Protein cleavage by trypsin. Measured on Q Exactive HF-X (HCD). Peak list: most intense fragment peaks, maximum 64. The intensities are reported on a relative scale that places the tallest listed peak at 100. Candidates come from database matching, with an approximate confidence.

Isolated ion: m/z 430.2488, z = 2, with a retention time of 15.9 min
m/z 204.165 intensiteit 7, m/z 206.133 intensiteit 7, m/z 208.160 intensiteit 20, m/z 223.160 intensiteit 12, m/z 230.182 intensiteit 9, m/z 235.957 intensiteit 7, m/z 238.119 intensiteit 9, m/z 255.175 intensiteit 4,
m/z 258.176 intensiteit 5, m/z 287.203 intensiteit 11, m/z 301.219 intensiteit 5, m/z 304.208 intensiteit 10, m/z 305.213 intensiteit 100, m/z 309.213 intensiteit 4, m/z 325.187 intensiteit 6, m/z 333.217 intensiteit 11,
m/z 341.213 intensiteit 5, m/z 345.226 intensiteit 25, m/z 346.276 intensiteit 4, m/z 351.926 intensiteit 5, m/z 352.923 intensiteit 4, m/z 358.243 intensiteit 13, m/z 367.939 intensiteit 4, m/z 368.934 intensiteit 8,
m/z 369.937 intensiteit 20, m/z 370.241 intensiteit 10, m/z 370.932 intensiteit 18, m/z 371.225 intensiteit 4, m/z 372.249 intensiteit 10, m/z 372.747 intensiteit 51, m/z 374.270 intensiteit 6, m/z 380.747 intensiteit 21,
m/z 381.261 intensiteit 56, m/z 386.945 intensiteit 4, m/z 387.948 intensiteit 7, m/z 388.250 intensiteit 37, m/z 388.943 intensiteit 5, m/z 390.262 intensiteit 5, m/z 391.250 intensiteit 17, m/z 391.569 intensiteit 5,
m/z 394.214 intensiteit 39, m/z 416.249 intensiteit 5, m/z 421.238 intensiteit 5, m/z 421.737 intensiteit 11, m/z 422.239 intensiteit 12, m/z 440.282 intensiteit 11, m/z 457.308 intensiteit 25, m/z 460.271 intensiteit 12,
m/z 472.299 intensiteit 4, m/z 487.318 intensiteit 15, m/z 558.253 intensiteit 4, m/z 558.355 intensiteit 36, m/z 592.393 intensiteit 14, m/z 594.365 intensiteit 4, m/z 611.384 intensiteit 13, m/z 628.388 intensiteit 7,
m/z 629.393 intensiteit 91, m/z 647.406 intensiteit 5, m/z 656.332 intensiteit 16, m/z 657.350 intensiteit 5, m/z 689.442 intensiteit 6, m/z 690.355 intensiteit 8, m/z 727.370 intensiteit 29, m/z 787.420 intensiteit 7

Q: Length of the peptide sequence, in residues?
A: 8 residues in total.

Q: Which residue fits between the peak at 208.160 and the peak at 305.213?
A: Measured gap 97.053 versus residue mass 97.053: a match to proline (P).

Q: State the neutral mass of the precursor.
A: It is 858.483 Da, since (m/z − 1.00728) × 2 gives that value.

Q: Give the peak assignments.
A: 204.165 (b2+), 208.160 (y2+), 258.176 (b3-NH3+), 287.203 (y3-H2O+), 305.213 (y3+), 346.276 (a4+), 374.270 (b4+), 381.261 (precursor-H3PO4++), 388.250 (y4-H3PO4+), 421.737 (precursor-NH3++), 422.239 (precursor-NH3++ isotope), 457.308 (b5-H3PO4+), 487.318 (y5-H3PO4+), 558.355 (y6-H3PO4+), 611.384 (b7-H3PO4+), 629.393 (y7-H3PO4+), 656.332 (y6+), 727.370 (y7+)

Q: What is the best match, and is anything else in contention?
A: K(+4.03)AAVT(+79.97)PGK(+4.03)
Assignment confidence: very high
Competing matches: none

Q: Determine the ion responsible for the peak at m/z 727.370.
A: Ion y7+ is the peak at m/z 727.370: the last 7 residues (AAVTPGK), charge 1+.

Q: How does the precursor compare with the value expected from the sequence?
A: Using the theoretical m/z of 430.2481, one obtains an error of +1.7 ppm.

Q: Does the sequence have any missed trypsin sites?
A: None were missed.

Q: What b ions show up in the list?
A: b2 and b4.